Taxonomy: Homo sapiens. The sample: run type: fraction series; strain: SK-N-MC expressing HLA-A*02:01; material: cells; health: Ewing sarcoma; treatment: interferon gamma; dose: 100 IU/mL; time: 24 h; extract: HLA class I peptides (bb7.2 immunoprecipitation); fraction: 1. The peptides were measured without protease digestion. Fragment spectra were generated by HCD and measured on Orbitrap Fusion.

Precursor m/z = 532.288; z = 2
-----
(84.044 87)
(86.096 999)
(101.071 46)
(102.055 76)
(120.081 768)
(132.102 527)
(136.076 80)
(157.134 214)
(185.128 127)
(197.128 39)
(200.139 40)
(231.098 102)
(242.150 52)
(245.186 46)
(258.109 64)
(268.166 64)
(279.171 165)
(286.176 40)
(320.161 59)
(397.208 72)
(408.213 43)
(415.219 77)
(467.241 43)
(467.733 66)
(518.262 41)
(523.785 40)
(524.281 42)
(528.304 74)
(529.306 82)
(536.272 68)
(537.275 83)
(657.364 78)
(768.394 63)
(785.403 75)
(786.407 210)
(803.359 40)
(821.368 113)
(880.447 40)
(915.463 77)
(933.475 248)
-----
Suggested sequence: ALTEIQEFI
Match confidence: high, 99%
Not ruled out: -
Intensity explained: 72%
Cleavages seen: 7 of 8
Observed mass: 1062.561 Da
Residues whose order the peaks leave open: A1-L2
Labelled peaks:
  86.10 imm. L/I
  120.08 imm. F
  132.10 y1
  157.13 a2
  279.17 y2
  185.13 b2
  231.10 TE internal
  84.04 imm. E-H2O
  415.22 b4
  102.06 imm. E
  785.40 b7
  528.30 b5
  397.21 b4-H2O
  536.27 y4
  268.17 b3-H2O
  258.11 QE internal
  242.15 IQ internal
  101.07 imm. Q
  408.21 y3
  518.26 y4-H2O
  286.18 b3